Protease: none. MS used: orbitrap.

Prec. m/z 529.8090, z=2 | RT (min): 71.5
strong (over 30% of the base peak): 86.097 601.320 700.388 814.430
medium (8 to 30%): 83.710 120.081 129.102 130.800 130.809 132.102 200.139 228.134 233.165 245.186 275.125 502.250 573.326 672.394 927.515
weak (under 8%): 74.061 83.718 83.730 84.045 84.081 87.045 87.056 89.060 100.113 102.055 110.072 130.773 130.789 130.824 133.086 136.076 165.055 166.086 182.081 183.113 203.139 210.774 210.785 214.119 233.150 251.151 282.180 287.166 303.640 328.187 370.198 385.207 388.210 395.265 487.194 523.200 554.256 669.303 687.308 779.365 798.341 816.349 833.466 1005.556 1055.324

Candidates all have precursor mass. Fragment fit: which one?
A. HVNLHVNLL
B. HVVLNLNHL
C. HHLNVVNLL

HHLNVVNLL, candidate C. b and y ions matched in the spectrum: 6 for A, 2 for B and 9 for C.

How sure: confident
Peaks accounted for: L/I immonium 86.097; b7+ 814.430; b5+ 601.320; b6+ 700.388; b8+ 927.515; y1+ 132.102; b4+ 502.250; a6+ 672.394; internal LN-CO 200.139; y2+ 245.186; b2+ 275.125; internal LN 228.134; a5+ 573.326; internal NV 214.119; N immonium 87.056; H immonium 110.072; b3-H2O+ 370.198; b3+ 388.210; internal HL 251.151